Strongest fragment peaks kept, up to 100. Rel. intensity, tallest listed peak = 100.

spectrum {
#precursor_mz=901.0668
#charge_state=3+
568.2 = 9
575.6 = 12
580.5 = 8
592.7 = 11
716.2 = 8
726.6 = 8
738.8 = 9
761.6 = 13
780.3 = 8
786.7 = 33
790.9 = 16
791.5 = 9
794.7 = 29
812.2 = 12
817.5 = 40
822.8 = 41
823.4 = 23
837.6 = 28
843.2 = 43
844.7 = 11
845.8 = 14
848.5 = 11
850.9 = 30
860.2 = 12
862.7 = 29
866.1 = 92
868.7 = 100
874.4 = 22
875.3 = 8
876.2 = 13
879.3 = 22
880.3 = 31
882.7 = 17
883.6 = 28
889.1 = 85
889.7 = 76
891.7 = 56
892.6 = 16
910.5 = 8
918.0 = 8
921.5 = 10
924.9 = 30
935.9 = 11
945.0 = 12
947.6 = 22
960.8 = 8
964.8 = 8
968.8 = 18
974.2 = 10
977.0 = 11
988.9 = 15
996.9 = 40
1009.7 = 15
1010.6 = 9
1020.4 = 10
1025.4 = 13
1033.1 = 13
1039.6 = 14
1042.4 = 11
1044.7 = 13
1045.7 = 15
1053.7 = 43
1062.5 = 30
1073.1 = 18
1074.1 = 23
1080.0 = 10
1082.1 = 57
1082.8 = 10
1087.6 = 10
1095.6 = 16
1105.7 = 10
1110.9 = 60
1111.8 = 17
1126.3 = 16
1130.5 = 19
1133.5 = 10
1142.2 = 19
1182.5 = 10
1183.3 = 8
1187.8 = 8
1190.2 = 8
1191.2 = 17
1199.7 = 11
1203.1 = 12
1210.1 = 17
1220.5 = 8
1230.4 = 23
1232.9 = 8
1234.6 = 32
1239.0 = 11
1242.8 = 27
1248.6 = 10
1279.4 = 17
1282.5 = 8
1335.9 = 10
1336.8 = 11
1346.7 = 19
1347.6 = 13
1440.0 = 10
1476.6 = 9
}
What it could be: no confident match
Neutral mass: 2700.179 Da

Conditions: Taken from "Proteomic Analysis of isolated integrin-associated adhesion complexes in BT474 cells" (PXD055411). Organism of origin: Homo sapiens. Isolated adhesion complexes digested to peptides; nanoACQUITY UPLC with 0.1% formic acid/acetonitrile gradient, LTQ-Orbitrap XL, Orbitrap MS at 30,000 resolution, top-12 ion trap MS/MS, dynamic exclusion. Experimental condition: strain: BT474; material: isolated integrin-associated adhesion complexes. Fragments were measured at unit resolution, so match them within 0.5 m/z.